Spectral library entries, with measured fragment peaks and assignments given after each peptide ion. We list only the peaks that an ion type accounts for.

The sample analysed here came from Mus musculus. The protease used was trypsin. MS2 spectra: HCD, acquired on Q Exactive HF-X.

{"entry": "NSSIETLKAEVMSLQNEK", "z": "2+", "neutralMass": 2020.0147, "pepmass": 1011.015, "MZ": [147.1131,201.1232,202.0825,258.1453,271.1039,276.1559,372.1506,373.1725,384.1894,390.1984,402.2005,500.2478,501.2354,518.2559,531.2423,614.2835,631.3439,632.2996,687.3431,718.3804,727.3664,810.4139,849.4227,856.4306,944.5073,948.4841,1002.5039,1130.5479,1148.5626,1276.6660,1389.7209,1390.7057,1490.7935,1619.8186], "height": [341,259,528,236,468,221,103,267,393,517,102,145,126,239,140,287,153,144,138,460,261,133,398,273,320,320,503,158,999,688,366,274,247,287], "assignment": ["y_1","int SI","b_2","y_2-18","b_3-18","y_2","int QNE","y_3-17","b_4-18","y_3","b_4","y_4-18","y_4-17","y_4","b_5","b_6-18","y_5","b_6","b_13-17^2","y_6","b_7-18","y_14^2","y_7","b_8-17","b_9","y_8","precursor-17^2","y_10-18","y_10","y_11","y_12","b_13","y_13","y_14"]}
Estimated probability: 99%